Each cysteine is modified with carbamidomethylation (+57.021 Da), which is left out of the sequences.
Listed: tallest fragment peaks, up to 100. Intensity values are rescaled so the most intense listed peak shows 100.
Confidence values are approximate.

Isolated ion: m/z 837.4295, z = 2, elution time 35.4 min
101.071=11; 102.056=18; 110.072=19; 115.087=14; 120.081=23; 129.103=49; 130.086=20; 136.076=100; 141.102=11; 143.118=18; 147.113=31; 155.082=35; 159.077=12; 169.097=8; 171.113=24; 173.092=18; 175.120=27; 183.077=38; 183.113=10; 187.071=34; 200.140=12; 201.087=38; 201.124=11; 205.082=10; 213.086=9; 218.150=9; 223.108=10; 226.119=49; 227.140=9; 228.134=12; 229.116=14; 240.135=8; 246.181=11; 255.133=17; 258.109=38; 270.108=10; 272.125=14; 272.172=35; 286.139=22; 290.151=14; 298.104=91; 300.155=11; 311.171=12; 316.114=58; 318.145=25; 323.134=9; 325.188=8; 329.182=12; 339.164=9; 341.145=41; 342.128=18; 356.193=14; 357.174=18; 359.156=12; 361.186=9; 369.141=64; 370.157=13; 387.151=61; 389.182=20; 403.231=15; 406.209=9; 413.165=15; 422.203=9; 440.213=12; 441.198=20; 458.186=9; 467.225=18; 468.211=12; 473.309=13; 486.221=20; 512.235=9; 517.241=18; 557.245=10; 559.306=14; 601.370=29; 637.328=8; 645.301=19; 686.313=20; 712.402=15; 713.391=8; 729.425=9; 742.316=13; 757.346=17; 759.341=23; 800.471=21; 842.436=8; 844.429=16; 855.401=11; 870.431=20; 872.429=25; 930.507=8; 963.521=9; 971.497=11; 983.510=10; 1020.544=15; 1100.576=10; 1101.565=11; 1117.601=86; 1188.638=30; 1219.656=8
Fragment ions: y1 (147.11) | y2 (246.18) | y4 (473.31) | y6 (601.37) | y7 (729.43) | y8 (800.47) | y9 (963.52) | y10 (1020.54) | y11 (1117.60) | y11 2+ (559.31) | y12 (1188.64) | b2 (201.09) | b3 (316.11) | b4 (387.15) | b5 (486.22) | y1-H2O (129.10) | y1-NH3 (130.09) | y7-NH3 (712.40) | y11-NH3 (1100.58) | b2-H2O (183.08) | b3-H2O (298.10) | b4-H2O (369.14) | b5-H2O (468.21) | a1 (102.06) | a2 (173.09) | a4 (359.16) | internal AP-CO (141.10) | internal AV-CO (143.12) | internal PG (155.08) | internal AD-CO (159.08) | internal AP (169.10) | internal AV (171.11) | internal AD (187.07) | internal NL-CO (200.14) | internal APG (226.12) | internal NL (228.13) | internal ADA (258.11) | internal DAV (286.14) | internal PGY (318.15) | internal VAPG (325.19) | internal GANL (356.19) | internal ADAV (357.17) | internal APGY (389.18) | internal PGYAQ (517.24) | imm. Q (101.07) | imm. Y (136.08)
Best candidate: EADAVAPGYAQGANLVK [99%]
Modified residues: none
Monoisotopic mass: 1672.8420 Da
Error: +1.4 ppm
Explained intensity: 63%
Backbone bonds with an ion: 13 of 16
Observed mass: 1672.844 Da
Residues the ladder does not order: E1-A2, G12-A13, N14-L15

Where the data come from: In terms of species, the sample is from Homo sapiens. Enzyme: trypsin. Fragmentation technique: HCD.